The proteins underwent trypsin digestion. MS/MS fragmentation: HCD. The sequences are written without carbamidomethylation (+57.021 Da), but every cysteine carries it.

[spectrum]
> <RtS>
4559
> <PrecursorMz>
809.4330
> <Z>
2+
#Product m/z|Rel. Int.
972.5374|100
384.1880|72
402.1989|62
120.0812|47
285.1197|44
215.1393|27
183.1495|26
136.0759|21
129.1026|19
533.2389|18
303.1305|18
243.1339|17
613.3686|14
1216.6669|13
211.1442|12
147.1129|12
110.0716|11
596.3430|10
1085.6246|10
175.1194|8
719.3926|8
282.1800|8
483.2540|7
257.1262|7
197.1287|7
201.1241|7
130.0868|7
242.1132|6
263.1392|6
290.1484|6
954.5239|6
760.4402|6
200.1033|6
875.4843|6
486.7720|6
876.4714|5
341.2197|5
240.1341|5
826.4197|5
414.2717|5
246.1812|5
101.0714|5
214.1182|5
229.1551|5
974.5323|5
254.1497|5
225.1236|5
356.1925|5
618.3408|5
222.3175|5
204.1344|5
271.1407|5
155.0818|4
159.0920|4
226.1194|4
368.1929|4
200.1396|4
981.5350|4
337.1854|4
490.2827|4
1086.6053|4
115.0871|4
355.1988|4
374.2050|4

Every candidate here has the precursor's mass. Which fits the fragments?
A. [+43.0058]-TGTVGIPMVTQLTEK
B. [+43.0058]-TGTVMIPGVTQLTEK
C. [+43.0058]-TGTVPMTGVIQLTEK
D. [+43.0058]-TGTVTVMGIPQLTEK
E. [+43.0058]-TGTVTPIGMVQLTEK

Answer: B

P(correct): 99%
Ion assignments: 101.0714 imm Q | 129.1026 y1-H2O | 130.0868 y1-NH3 | 147.1129 y1 | 155.0818 PG internal | 183.1495 IP-CO internal | 197.1287 LT-H2O internal | 201.1241 TV internal | 211.1442 IP internal | 215.1393 LT internal | 254.1497 PGV internal | 285.1197 b3-H2O | 303.1305 b3 | 355.1988 PGVT internal | 374.2050 a4 | 384.1880 b4-H2O | 402.1989 b4 | 483.2540 PGVTQ internal | 486.7720 y9(2+) | 490.2827 y4 | 533.2389 b5 | 596.3430 PGVTQL internal | 618.3408 y5 | 719.3926 y6 | 875.4843 y8 | 954.5239 y9-H2O | 972.5374 y9 | 1085.6246 y10 | 1216.6669 y11